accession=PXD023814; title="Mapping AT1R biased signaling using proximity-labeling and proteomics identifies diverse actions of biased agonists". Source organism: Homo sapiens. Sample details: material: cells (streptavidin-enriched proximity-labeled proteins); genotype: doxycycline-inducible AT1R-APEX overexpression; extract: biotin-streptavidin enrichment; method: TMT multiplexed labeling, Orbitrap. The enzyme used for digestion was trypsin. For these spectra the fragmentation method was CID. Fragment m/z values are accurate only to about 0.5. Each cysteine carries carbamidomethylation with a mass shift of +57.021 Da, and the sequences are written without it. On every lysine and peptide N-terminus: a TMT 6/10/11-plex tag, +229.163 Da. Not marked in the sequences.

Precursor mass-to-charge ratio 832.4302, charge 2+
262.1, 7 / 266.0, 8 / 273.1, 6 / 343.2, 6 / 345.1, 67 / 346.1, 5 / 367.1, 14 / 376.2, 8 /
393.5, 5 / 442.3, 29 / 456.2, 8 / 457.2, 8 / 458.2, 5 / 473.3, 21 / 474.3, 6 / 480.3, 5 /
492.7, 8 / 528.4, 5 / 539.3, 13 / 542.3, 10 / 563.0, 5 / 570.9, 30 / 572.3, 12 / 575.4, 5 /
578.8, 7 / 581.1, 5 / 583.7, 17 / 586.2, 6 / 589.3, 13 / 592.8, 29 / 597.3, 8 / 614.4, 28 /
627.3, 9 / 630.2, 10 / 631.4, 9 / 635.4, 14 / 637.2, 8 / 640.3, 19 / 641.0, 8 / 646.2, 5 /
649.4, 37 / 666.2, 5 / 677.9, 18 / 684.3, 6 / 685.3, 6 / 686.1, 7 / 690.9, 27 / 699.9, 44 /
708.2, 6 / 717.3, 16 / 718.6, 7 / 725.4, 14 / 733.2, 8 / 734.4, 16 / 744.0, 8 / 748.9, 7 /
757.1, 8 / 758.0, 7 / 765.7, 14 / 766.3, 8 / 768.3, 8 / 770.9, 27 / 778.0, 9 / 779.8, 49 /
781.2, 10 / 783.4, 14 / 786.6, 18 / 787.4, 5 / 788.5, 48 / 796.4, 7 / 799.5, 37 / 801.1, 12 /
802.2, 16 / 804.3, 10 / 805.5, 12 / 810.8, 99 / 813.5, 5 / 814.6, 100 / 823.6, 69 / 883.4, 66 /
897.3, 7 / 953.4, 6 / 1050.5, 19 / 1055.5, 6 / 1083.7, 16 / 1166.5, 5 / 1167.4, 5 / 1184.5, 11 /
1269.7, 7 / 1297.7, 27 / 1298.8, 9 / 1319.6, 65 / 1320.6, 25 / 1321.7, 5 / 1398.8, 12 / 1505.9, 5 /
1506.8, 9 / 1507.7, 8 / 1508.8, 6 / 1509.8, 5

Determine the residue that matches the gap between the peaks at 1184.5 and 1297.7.
The spacing of 113.2 matches leucine or isoleucine (L/I), whose residue mass is 113.1.

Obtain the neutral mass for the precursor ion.
That works out to 1662.846 Da: (m/z − 1.00728) × 2.

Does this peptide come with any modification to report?
No reportable modification.

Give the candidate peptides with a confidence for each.
* DLRPGDTVTITCS - firm, 99%

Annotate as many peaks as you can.
266.0: y(2)
367.1: y(3)
480.3: y(4)
581.1: y(5)
781.2: y(7)
953.4: y(9)
1050.5: y(10)
1319.6: y(12)
345.1: b(1)
614.4: b(3)
768.3: b(5)
883.4: b(6)
442.3: b(6)²⁺
492.7: b(7)²⁺
1083.7: b(8)
542.3: b(8)²⁺
1184.5: b(9)
592.8: b(9)²⁺
1297.7: b(10)
649.4: b(10)²⁺
1398.8: b(11)
699.9: b(11)²⁺
779.8: b(12)²⁺
597.3: b(3)-NH3
1269.7: a(10)
823.6: prec-H2O²⁺
1298.8: b(10)+i
1320.6: y(12)+i

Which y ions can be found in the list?
y2, y3, y4, y5, y7, y9, y10 and y12.